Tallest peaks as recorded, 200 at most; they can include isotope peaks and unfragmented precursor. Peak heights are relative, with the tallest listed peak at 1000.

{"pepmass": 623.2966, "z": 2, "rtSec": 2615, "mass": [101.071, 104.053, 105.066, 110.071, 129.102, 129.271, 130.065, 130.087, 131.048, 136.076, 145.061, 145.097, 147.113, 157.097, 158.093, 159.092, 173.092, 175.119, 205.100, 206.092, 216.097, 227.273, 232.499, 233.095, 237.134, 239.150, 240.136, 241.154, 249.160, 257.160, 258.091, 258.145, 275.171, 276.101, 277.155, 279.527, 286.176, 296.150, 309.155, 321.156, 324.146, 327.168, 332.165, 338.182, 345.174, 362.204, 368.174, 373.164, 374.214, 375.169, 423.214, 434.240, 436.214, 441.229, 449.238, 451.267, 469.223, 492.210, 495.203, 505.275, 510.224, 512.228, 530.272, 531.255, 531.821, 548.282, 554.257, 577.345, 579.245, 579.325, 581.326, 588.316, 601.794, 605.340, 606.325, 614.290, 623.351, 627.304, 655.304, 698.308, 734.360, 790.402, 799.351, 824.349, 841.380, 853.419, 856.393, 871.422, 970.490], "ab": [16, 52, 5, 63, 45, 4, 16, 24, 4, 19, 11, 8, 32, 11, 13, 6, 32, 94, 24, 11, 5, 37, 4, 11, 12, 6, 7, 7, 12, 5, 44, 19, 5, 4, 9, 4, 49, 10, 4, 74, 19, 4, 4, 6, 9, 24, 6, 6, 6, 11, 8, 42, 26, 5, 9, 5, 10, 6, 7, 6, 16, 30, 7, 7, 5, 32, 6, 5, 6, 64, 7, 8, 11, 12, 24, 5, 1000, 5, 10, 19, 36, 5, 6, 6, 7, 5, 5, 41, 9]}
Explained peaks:
y(1)	147.113
y(2)	275.171
y(3)	362.204
y(4)	548.282
y(5)	734.360
y(6)	871.422
y(6) 2+	436.214
y(7)	970.490
b(1)	145.061
b(2)	276.101
b(3)	375.169
b(4)	512.228
b(5)	698.308
y(1)-H2O	129.102
y(1)-NH3	130.087
y(2)-H2O	257.160
y(2)-NH3	258.145
y(3)-NH3	345.174
y(4)-H2O	530.272
y(4)-NH3	531.255
b(2)-H2O	258.091
p-H2O 2+	614.290
internal MVH	368.174
internal VHW	423.214
internal HWW	510.224
internal MVHW	554.257
immonium Q	101.071
immonium M	104.053
immonium H	110.071
immonium W	159.092
Putative peptide: (+43.01)-TMVHWWSQK, 0.90
Mods: carbamylation on the N-terminus; Formula: C57H80N16O14S; Theoretical neutral mass: 1244.5761 Da; Share of listed intensity explained: 25%; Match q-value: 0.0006; Observed mass: 1244.579 Da

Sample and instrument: Proteins were cut into peptides with trypsin. The experiment used HCD for fragmentation.